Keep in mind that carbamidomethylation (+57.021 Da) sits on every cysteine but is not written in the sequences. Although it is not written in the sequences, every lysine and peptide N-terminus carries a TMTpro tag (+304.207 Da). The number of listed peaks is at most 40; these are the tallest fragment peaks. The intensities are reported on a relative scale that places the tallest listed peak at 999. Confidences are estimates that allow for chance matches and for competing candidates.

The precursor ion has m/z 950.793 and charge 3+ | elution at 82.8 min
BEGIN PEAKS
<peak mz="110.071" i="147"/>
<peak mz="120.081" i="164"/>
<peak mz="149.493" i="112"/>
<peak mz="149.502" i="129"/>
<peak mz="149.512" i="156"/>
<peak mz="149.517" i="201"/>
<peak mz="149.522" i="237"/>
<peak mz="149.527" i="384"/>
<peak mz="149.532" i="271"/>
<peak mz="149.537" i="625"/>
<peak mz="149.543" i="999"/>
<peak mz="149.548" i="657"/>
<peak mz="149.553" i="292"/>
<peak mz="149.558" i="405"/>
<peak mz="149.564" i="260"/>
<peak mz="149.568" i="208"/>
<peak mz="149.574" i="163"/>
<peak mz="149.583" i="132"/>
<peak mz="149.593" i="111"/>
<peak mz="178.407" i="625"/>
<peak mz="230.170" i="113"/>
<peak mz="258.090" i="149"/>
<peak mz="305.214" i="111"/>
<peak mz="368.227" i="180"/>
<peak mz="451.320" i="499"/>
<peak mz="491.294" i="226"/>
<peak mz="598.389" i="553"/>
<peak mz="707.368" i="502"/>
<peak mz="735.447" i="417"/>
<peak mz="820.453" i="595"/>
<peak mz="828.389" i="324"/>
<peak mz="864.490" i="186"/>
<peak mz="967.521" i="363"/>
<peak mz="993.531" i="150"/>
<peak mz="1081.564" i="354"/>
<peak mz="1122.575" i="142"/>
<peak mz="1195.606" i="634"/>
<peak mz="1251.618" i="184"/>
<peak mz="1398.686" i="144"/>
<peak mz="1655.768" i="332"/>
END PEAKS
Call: WSEIFNNPCFEEEEHFK
P(correct): 99%
PTMs: only the fixed ones
Molecular formula: C118[13C]14H186N26[15N]4O38S
Share of listed intensity explained: 51%
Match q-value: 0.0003
Source protein: Presequence protease, mitochondrial (PITRM1, Q5JRX3)
Protein's organism: Homo sapiens
Measured neutral mass: 2849.357 Da
Cleavage: one end was not made by the enzyme
Residues the ladder does not order: S2-E3, P8-C9
Fragment assignments:
451.320 y1
598.389 y2
735.447 y3
368.227 y3++
864.490 y4
993.531 y5
1122.575 y6
1251.618 y7
1398.686 y8
1655.768 y10
828.389 y10++
491.294 b1
707.368 b3
820.453 b4
967.521 b5
1081.564 b6
1195.606 b7
258.090 internal-PC
110.071 imm(H)
120.081 imm(F)
305.214 whole tag

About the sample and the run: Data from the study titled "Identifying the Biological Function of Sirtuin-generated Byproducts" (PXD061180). The sample comes from Homo sapiens. Recorded for this sample: strain: HCT116; material: cell lysate; extract: soluble fraction after 48-58 °C heat gradient; multiplexed treatments: water control, O-acetyl-ADP-ribose, ADP-ribose, nicotinamide, NAD, AMP (1 mM each). Protein cleavage by trypsin. Recorded with HCD fragmentation (instrument: Orbitrap Fusion Lumos).